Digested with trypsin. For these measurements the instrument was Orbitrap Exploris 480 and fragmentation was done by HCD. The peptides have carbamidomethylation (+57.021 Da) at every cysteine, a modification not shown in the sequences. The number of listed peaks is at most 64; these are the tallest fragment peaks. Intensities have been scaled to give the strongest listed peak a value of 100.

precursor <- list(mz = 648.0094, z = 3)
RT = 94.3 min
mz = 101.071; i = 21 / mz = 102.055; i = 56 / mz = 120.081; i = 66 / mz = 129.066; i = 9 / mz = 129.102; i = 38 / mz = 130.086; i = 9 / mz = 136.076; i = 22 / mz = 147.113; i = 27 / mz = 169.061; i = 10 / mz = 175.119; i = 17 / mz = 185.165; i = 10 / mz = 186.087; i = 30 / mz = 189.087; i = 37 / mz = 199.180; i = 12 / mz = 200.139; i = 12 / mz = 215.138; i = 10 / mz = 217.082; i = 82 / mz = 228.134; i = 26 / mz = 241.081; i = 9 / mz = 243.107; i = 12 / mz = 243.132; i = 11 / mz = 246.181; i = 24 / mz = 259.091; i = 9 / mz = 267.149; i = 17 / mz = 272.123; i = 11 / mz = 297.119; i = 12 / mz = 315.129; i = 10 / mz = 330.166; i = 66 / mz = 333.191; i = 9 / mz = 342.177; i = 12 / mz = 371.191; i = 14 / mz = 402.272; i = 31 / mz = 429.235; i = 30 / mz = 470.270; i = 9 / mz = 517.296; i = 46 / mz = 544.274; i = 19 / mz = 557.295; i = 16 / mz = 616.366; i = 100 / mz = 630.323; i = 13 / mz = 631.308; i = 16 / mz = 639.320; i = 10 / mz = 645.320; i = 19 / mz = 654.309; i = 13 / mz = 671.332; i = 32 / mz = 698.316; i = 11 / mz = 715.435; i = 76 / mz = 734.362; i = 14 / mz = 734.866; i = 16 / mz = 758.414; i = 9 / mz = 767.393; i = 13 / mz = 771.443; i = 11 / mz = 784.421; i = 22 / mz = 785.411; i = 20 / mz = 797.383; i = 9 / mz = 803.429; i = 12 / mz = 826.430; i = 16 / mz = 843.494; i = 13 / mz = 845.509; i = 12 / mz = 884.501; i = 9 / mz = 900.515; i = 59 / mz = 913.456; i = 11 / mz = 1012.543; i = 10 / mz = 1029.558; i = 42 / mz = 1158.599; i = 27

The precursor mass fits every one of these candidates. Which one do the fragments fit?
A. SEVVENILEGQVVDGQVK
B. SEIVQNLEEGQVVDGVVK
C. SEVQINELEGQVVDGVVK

B, peptide SEIVQNLEEGQVVDGVVK. b and y ions matched: 3 for A, 17 for B and 13 for C.

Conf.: confident
Ions assigned: {"y6": 616.37, "b2": 217.08, "y7": 715.44, "b3": 330.17, "y9": 900.52, "immonium E": 102.06, "y5": 517.30, "y10": 1029.56, "y1-H2O": 129.10, "a2": 189.09, "b6": 671.33, "y4": 402.27, "b4": 429.24, "int GQ": 186.09, "y1": 147.11, "y11": 1158.60, "int VQ": 228.13, "y2": 246.18, "b7": 784.42, "immonium Q": 101.07, "b5": 557.30, "int VVDG": 371.19, "b6-NH3": 654.31, "y8": 843.49, "b7-NH3": 767.39, "int QN": 243.11, "int VQ-CO": 200.14, "int VQN": 342.18, "int EGQ-H2O": 297.12, "int EI": 243.13, "b8": 913.46, "int VDG": 272.12, "int EI-CO": 215.14, "int EGQ": 315.13, "y1-NH3": 130.09, "int EE-H2O": 241.08, "int EE": 259.09}